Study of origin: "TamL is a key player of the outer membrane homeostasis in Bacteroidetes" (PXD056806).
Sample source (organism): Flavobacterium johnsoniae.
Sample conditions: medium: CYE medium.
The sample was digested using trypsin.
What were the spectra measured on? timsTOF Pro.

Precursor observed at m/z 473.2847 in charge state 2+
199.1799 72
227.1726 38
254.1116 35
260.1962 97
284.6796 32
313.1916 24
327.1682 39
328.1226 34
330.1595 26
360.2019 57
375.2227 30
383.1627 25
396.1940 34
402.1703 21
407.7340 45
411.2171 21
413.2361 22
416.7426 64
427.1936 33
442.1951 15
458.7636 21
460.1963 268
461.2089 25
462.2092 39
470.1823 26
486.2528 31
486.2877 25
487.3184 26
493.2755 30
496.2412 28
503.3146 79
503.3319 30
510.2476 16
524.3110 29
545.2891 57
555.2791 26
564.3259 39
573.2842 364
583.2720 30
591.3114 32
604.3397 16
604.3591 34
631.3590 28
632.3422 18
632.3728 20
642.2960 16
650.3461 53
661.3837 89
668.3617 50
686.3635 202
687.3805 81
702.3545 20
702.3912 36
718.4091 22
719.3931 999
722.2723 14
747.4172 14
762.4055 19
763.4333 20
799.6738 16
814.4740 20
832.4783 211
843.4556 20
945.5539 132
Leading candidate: LISEKDLK
Assignment confidence: very strong
Molecular formula: C42H76N10O14; Precursor error: +0.6 ppm; Explained intensity: 53%; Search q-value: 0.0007; Species: Flavobacterium johnsoniae; Neutral mass: 944.555 Da; Order taken from the database: L7-K8
Fragment ions: 260.1962: y2, 375.2227: y3, 503.3146: y4, 632.3728: y5, 719.3931: y6, 360.2019: y6++, 832.4783: y7, 416.7426: y7++, 227.1726: b2, 686.3635: b6, 486.2877: y4-NH3, 702.3545: y6-NH3, 814.4740: y7-H2O, 407.7340: y7-H2O++, 668.3617: b6-H2O, 199.1799: a2, 945.5539: prec, 486.2528: internal EKDL